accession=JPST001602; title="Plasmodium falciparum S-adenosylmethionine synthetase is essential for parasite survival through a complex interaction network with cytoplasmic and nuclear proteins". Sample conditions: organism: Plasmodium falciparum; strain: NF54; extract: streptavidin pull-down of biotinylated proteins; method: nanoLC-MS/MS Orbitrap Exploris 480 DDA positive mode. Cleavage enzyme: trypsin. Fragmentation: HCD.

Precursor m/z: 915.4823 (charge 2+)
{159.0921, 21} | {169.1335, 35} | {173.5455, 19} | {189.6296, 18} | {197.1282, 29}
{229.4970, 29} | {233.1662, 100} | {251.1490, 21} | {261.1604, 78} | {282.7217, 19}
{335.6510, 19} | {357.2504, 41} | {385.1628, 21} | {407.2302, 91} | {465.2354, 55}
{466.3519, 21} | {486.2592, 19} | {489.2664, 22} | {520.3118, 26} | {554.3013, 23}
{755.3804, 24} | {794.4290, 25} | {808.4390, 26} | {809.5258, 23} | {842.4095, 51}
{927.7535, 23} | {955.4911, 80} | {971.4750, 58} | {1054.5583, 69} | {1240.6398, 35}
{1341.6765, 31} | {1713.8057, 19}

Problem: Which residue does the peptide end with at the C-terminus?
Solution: Lysine [K].

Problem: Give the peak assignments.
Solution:
233.17: a2
407.23: y3
955.49: y8
261.16: b2
1054.56: y9
842.41: y7
1240.64: y10
1341.68: y11
755.38: y6
554.30: y4
489.27: b4
159.09: immonium W

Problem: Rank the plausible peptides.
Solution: IFIDTWVLSSNFPYK, 99%

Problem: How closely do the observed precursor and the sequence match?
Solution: The error is +5.5 ppm relative to the theoretical m/z of 915.4773.

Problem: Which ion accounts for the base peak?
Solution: m/z 233.1662 is labelled a2, which refers to the first 2 residues (IF), charge 1+, minus CO.

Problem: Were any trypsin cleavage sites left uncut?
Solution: No missed cleavages.